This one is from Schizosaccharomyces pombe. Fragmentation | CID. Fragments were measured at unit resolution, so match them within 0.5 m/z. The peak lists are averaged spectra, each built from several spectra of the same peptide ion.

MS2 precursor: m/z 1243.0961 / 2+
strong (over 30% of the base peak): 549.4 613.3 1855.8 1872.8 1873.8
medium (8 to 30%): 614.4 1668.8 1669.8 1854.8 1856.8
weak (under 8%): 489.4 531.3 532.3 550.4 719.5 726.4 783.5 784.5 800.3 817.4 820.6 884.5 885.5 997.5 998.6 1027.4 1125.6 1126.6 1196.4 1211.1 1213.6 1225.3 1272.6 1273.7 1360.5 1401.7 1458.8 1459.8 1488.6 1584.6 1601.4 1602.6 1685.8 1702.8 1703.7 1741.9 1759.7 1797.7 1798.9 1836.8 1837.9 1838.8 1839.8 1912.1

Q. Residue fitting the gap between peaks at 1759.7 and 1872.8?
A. The gap equals 113.1 and corresponds to leucine or isoleucine (L/I), which has a residue mass of 113.1.

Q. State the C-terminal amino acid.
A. Arginine, R.

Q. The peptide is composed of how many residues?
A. 22 amino acid residues.

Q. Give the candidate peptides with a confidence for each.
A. VNC(cam)AENEPLGEFQLTGIPPM(ox)PR
Estimated confidence: very strong, 99%

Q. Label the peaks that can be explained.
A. y5 (613.3), y5 13C (614.4), y6 (726.4), y7 (783.5), y7 13C (784.5), b7-NH3 (800.3), b7 (817.4), y8 (884.5), y8 13C (885.5), y9 (997.5), y9 13C (998.6), b9 (1027.4), y10 (1125.6), y10 13C (1126.6), b11-NH3 (1196.4), b11 (1213.6), y11 (1272.6), y11 13C (1273.7), b12 (1360.5), y12 (1401.7), y13 (1458.8), y13 13C (1459.8), b13 (1488.6), b14-NH3 (1584.6), y15 (1668.8), y15 13C (1669.8), b15-NH3 (1685.8), b15 (1702.8), b15 13C (1703.7), b16-H2O (1741.9), b16 (1759.7), b17-H2O (1854.8), b17-NH3 (1855.8), b17-NH3 13C (1856.8), b17 (1872.8), b17 13C (1873.8), y17 (1912.1)

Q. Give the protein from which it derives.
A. Ribosome-associated molecular chaperone sks2 (sks2, Q10284), residues 451 to 472.

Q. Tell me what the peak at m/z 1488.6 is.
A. The identity of the m/z 1488.6 peak is b13: the first 13 residues (VNCAENEPLGEFQ), charge 1+.